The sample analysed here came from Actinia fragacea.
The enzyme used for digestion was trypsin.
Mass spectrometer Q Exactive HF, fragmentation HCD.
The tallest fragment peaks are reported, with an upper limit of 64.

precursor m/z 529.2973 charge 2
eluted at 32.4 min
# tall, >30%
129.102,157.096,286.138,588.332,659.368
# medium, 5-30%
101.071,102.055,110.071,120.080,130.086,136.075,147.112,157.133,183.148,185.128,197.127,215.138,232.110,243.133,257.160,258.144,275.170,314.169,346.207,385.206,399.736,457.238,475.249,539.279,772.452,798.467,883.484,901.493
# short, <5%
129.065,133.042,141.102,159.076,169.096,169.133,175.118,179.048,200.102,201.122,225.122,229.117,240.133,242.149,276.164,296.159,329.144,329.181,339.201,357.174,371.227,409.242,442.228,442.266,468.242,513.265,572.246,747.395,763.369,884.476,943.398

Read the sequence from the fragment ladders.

The precursor's neutral mass is 1056.580 Da, given m/z 529.2973 and charge 2+.

y ladder as read from the C-terminus, with water plus a proton (19.018) as the base:
y1 147.112: +128.094 = K
y2 275.170: +128.058 = Q
y3 346.207: +71.037 = A
y4 475.249: +129.042 = E
y5 588.332: +113.083 = L/I
y6 659.368: +71.036 = A
y7 772.452: +113.084 = L/I
y8 901.493: +129.041 = E
Delta mass, final y ion to intact peptide (MH+): 156.09 = a mass that would fit R, or G + V

b ladder, read from the N-terminal end, beginning with a proton (1.007):
b? 157.096: +156.089 = a mass that would fit R, or G + V
b? 286.138: +129.042 = E

Combined: [156.089 Da]ELALEAQK. These steps give only the mass of each gap. Leu and Ile weigh the same, so both are written L.

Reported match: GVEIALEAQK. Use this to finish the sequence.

GV weighs 156.090, for the gap of 156.089.
Total: 1056.582 Da calculated, 1056.580 Da from the precursor.

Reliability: high, 99%
Ion assignments:
mz,ion
147.11,y1 +K
275.17,y2 +Q
346.21,y3 +A
475.25,y4 +E
588.33,y5 +L
659.37,y6 +A
772.45,y7 +I
901.49,y8 +E
157.10,b2 +GV
286.14,b3 +E
130.09,y1-17
257.16,y2-18
329.18,y3-17
457.24,y4-18
883.48,y8-18
884.48,y8-17
129.10,a2
258.14,a3
157.13,int. IA-28
185.13,int. IA
200.10,int. AQ
201.12,int. VE-28
215.14,int. EI-28
225.12,int. EI-18
229.12,int. VE
243.13,int. EI
296.16,int. EIA-18
314.17,int. EIA
329.14,int. EAQ
385.21,int. ALEA
442.23,int. LEAQ
101.07,imm(Q)
102.06,imm(E)